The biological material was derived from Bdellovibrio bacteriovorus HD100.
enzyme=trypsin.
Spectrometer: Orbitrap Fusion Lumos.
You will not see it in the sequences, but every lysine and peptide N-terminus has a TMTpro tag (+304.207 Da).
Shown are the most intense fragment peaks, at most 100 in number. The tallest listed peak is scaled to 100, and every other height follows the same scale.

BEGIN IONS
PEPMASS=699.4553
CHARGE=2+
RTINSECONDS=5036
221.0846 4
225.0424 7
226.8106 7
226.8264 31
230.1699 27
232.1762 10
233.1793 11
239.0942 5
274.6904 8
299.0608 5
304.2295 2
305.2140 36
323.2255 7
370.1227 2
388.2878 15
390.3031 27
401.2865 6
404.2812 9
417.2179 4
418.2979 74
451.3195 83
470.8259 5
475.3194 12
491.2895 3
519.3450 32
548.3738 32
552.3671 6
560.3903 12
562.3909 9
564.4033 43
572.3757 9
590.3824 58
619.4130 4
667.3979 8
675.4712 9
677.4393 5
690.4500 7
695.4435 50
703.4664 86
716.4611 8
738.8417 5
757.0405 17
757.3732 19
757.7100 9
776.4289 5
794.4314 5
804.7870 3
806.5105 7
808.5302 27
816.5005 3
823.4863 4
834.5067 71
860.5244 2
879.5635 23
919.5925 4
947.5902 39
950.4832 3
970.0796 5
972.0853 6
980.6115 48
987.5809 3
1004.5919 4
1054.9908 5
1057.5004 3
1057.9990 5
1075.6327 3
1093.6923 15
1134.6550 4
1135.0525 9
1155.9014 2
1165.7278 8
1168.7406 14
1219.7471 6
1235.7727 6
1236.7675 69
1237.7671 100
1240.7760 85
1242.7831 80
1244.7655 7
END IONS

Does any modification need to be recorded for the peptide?
No, none to report.

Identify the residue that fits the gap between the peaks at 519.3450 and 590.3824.
The match is alanine (A): gap 71.0374, residue mass 71.0371.

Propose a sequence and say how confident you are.
LTALMLK 99%

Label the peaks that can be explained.
whole tag = 305.21, a1 = 390.30, int. TALM = 417.22, b1 = 418.30, y1 = 451.32, b2 = 519.35, a3 = 562.39, y2 = 564.40, b3-H2O = 572.38, b3 = 590.38, a4 = 675.47, precursor-H2O^2 = 690.45, y3 = 695.44, b4 = 703.47, a5 = 806.51, y4 = 808.53, b5-H2O = 816.50, b5 = 834.51, y5 = 879.56, a6 = 919.59, b6 = 947.59, y6 = 980.61